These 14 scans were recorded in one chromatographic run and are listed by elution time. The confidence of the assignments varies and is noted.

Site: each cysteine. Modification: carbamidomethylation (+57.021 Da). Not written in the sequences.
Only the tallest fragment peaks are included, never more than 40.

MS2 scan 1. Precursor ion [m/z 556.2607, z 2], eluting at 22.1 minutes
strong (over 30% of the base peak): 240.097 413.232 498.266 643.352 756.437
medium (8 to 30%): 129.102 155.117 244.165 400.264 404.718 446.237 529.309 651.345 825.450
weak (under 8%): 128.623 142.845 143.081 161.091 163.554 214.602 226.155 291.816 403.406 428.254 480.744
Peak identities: 244.17: y2 +PK; 400.26: y3 +R; 529.31: y4 +E; 643.35: y5 +N; 756.44: y6 +L; 129.10: y1-18; 226.16: y2-18; 825.45: y7-98; 413.23: y7-98^2; 161.09: a2
Putative IDs:
* STS[+79.9663]LNERPK (high, 90%)
* S[+79.9663]TSLNERPK (very low, 5%)
These differ only in where the modification sits.

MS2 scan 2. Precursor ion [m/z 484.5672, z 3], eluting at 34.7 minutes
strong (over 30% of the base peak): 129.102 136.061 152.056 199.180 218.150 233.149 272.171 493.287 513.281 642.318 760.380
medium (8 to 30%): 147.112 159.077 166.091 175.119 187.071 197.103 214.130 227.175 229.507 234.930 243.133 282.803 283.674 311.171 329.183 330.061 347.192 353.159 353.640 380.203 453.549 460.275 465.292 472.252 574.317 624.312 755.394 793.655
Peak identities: 147.11: y1 +K; 218.15: y2 +A; 347.19: y3 +E; 460.28: y4 +L; 574.32: y5 +N; 760.38: y7 +GE; 214.13: b2 +GR; 129.10: y1-18; 329.18: y3-18; 197.10: b2-17; 380.20: b4-98; 493.29: b5-98
Putative IDs:
* GRPS[+79.9663]LTGENLEAK (very high, 98%)

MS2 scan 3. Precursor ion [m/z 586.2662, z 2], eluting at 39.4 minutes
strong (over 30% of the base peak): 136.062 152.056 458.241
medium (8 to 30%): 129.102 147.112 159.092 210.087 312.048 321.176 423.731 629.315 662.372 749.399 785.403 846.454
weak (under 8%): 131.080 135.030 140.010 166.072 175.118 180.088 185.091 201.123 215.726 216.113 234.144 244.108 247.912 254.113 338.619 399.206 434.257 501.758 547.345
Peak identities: 147.11: y1 +K; 234.14: y2 +S; 321.18: y3 +S; 434.26: y4 +I; 547.35: y5 +I; 662.37: y6 +D; 749.40: y7 +S; 846.45: y8 +P; 423.73: y8^2; 129.10: y1-18; 458.24: y9-98^2; 501.76: y10-98^2; 131.08: a2; 185.09: int. PS; 201.12: int. IS
Putative IDs:
* ASS[+79.9663]PSDIISSK (high, 95%)

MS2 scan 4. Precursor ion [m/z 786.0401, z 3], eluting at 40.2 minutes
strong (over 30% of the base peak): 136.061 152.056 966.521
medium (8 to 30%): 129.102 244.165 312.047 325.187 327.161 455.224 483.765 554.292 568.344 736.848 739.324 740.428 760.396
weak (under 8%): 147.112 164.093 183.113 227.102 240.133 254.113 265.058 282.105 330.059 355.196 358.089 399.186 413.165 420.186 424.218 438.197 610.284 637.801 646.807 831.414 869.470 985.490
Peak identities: 147.11: y1 +K; 244.17: y2 +P; 568.34: y5 +PVQ; 740.43: y7 +TA; 869.47: y8 +E; 966.52: y9 +P; 483.77: y9^2; 129.10: y1-18; 355.20: y3-17; 240.13: b3-18; 424.22: b5-98; 610.28: b7-98; 739.32: b8-98; 646.81: b13-98^2; 227.10: int. EP; 265.06: int. S[+79.9663]P; 325.19: int. PVQ; 399.19: int. PETA; 413.17: int. PDAE; 455.22: int. PNDK; 554.29: int. PNDKV
Putative IDs:
* GSIS[+79.9663]PDAEPNDKVPETAPVQPK (moderate, 75%)
* GS[+79.9663]ISPDAEPNDKVPETAPVQPK (very low, 15%)
These differ only in where the modification sits.

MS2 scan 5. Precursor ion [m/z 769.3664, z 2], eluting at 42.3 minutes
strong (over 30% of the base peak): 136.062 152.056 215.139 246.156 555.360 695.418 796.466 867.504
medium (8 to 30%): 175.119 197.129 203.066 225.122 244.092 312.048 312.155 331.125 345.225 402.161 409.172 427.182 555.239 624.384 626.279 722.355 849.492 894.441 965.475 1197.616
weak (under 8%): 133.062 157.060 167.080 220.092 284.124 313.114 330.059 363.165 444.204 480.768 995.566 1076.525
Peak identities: 175.12: y1 +R; 246.16: y2 +A; 345.23: y3 +V; 555.36: y5 +PI; 722.36: y6 +S[+79.9663]; 894.44: y8 +TA; 965.48: y9 +A; 624.38: y6-98; 695.42: y7-98; 796.47: y8-98; 867.50: y9-98; 995.57: y10-98; 1197.62: y12-98; 225.12: b2-18; 312.16: b3-18; 427.18: b4-18; 555.24: b5-18; 626.28: b6-18; 215.14: a2; 203.07: int. SD; 244.09: int. DQ; 313.11: int. SDQ-18; 331.13: int. SDQ; 402.16: int. SDQA; 444.20: int. LSDQ
Putative IDs:
* ELSDQATAS[+79.9663]PIVAR (very high, 99%)

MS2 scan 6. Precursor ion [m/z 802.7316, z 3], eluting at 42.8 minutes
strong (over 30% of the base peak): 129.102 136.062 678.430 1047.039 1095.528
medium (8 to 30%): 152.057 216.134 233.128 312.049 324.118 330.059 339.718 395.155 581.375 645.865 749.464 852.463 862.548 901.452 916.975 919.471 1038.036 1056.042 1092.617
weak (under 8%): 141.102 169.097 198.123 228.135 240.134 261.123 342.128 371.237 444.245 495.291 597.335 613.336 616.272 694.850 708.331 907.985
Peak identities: 371.24: y3 +PVR; 581.38: y5 +PL; 678.43: y6 +P; 339.72: y6^2; 749.46: y7 +A; 862.55: y8 +L; 901.45: y16^2; 216.13: b2 +SK; 852.46: y16-98^2; 916.98: y17-98^2; 1047.04: y19-98^2; 198.12: b2-18; 141.10: int. AP-28; 169.10: int. AP; 233.13: int. PY-28; 261.12: int. PY
Putative IDs:
* SKPYEGSQRNS[+79.9663]TELAPPLPVR (very low, 35%)
* SKPYEGSQRNST[+79.9663]ELAPPLPVR (very low, 30%)
* SKPYEGS[+79.9663]QRNSTELAPPLPVR (very low, 25%)
These differ only in where the modification sits.

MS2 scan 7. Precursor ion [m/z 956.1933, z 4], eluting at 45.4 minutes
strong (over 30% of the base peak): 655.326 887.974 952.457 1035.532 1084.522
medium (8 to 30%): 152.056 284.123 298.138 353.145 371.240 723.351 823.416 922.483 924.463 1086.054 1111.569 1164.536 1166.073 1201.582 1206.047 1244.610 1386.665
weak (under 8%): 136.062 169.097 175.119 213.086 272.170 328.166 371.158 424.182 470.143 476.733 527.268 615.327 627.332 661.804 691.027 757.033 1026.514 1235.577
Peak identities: 175.12: y1 +R; 272.17: y2 +P; 371.24: y3 +V; 887.97: y16^2; 1084.52: y19^2 +PES[+79.9663]; 723.35: y19^3; 757.03: y20^3 +T; 527.27: b5; 655.33: b6 +Q; 328.17: b6^2; 823.42: b8 +PA; 952.46: b9 +E; 476.73: b9^2; 1164.54: b11 +PD; 1235.58: b12 +A; 661.80: b13^2 +S; 922.48: y17-98^2; 1035.53: y19-98^2; 1086.05: y20-98^2; 1166.07: y21-98^2; 1206.05: y21-18^2; 1201.58: y22-98^2; 1386.67: y26-98^2; 627.33: a6; 924.46: a9; 169.10: int. PA; 213.09: int. PD; 284.12: int. PDA; 298.14: int. PAE; 371.16: int. PDAS
Putative IDs:
* RAGQNQPAEPDASACTPES[+79.9663]PQEELLSRPAPADVPR (high, 90%)

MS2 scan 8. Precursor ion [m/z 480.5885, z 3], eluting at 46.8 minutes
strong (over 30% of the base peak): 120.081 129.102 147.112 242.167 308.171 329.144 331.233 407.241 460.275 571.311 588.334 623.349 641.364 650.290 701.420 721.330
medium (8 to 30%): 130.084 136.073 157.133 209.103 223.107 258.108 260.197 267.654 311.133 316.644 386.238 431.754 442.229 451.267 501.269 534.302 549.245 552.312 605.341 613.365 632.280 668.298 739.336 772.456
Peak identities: 147.11: y1 +K; 260.20: y2 +L; 331.23: y3 +A; 460.28: y4 +E; 588.33: y5 +Q; 701.42: y6 +L; 772.46: y7 +A; 668.30: b6; 739.34: b7 +A; 129.10: y1-18; 130.08: y1-17; 571.31: y5-17; 549.25: b5-18; 650.29: b6-18; 641.36: b7-98; 721.33: b7-18; 258.11: int. QE; 311.13: int. QEA-18; 329.14: int. QEA; 442.23: int. ALQE
Putative IDs:
* KIS[+79.9663]GTTALQEALK (moderate, 75%)
* KISGT[+79.9663]TALQEALK (very low, 20%)
These differ only in where the modification sits.

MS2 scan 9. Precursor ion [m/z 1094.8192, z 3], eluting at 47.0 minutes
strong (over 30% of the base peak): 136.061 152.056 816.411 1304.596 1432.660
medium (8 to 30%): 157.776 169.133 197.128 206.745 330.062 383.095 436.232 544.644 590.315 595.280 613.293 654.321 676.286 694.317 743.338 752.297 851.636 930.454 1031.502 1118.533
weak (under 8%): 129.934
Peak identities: 590.32: y5; 816.41: y7 +PE; 930.45: y8 +N; 1031.50: y9 +T; 1118.53: y10 +S; 1304.60: y12 +GE; 1432.66: y14 +GA; 383.10: b3 +NTS[+79.9663]; 169.13: int. PV-28; 197.13: int. PV
Putative IDs:
* NTS[+79.9663]PTTQPTASGAGAPVMTGAGESTNPENSELK (moderate, 65%)
* NT[+79.9663]SPTTQPTASGAGAPVMTGAGESTNPENSELK (very low, 10%)
* none of these (very low, 25%)
These differ only in where the modification sits.

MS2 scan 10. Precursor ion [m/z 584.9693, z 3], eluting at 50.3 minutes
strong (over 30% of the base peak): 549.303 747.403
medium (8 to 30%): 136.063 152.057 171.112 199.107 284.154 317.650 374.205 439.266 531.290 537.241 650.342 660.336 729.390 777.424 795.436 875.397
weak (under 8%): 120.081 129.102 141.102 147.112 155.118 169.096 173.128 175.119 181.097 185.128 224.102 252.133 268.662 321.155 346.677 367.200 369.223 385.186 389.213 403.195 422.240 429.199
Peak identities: 147.11: y1 +K; 549.30: y5; 650.34: y6 +T; 747.40: y7 +P; 374.21: y7^2; 537.24: b4; 317.65: b5^2 +P; 129.10: y1-18; 531.29: y5-18; 729.39: y7-18; 120.08: b2-18^2; 439.27: b4-98; 268.66: b5-98^2; 795.44: b8-98; 875.40: b8-18; 141.10: int. PA-28; 169.10: int. PA; 171.11: int. PT-28; 181.10: int. PT-18; 199.11: int. PT; 403.20: int. PASF
Putative IDs:
* KQS[+79.9663]LPATSIPTPASFK (high, 90%)

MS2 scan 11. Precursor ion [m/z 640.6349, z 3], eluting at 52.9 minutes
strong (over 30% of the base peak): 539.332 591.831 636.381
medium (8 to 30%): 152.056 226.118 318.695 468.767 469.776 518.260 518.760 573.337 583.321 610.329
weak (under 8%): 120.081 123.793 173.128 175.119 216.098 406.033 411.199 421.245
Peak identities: 175.12: y1 +R; 539.33: y5; 636.38: y6 +P; 318.70: y6^2; 216.10: b2 +SQ; 226.12: int. PQ; 120.08: imm F
Putative IDs:
* SQS[+79.9663]FSEAEPQLPPAPVR (low, 45%)
* SQSFS[+79.9663]EAEPQLPPAPVR (low, 40%)
* S[+79.9663]QSFSEAEPQLPPAPVR (very low, 5%)
These differ only in where the modification sits.

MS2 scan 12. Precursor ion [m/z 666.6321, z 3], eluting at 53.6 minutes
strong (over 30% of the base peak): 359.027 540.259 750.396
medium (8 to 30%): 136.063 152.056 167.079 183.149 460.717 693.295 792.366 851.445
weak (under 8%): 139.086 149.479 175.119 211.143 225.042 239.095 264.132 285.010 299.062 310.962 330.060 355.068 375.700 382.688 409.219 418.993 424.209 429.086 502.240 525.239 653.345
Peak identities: 175.12: y1 +R; 409.22: y3 +FS; 540.26: y4 +M; 653.35: y5 +L; 750.40: y6 +P; 375.70: y6^2; 851.45: y7 +T; 167.08: b2-98; 264.13: b3-98; 693.30: b6-98; 792.37: b7-98; 460.72: b8-98^2; 525.24: b9-98^2; 183.15: int. PL-28; 211.14: int. PL
Putative IDs:
* S[+79.9663]PPEHYVQETPLMFSR (very high, 99%)

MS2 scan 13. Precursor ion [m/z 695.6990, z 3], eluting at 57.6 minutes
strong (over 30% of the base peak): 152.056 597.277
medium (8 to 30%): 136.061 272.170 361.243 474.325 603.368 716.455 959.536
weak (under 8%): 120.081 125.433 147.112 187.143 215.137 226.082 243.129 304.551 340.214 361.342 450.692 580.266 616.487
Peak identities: 147.11: y1 +K; 361.24: y3 +TI; 474.33: y4 +I; 603.37: y5 +E; 716.46: y6 +I; 959.54: y8 +EN
Putative IDs:
* VSRLSTS[+79.9663]TTIENIEITIK (very low, 20%)
* VSRLS[+79.9663]TSTTIENIEITIK (very low, 20%)
* VS[+79.9663]RLSTSTTIENIEITIK (very low, 15%)
* VSRLSTST[+79.9663]TIENIEITIK (very low, 15%)
* none of these (very low, 30%)
These differ only in where the modification sits.

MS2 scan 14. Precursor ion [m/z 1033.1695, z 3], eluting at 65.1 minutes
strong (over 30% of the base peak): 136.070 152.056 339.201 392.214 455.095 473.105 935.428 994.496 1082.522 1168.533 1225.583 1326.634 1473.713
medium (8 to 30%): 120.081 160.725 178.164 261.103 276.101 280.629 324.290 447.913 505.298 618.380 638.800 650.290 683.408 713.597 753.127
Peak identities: 392.21: y4; 505.30: y5 +I; 618.38: y6 +L; 994.50: y10; 1225.58: y13 +GSS; 1326.63: y14 +T; 1473.71: y15 +F; 650.29: b6-18; 683.41: b7-98; 339.20: int. QPL; 120.08: imm F
Putative IDs:
* S[+79.9663]KSATLLYDQPLQVFTGSSSSSDLISGTK (low, 50%)
* SKS[+79.9663]ATLLYDQPLQVFTGSSSSSDLISGTK (very low, 30%)
* SKSAT[+79.9663]LLYDQPLQVFTGSSSSSDLISGTK (very low, 5%)
These differ only in where the modification sits.

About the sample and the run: The sample under study is from Homo sapiens. Digestion enzyme: trypsin. The peptides were measured on Q Exactive Plus.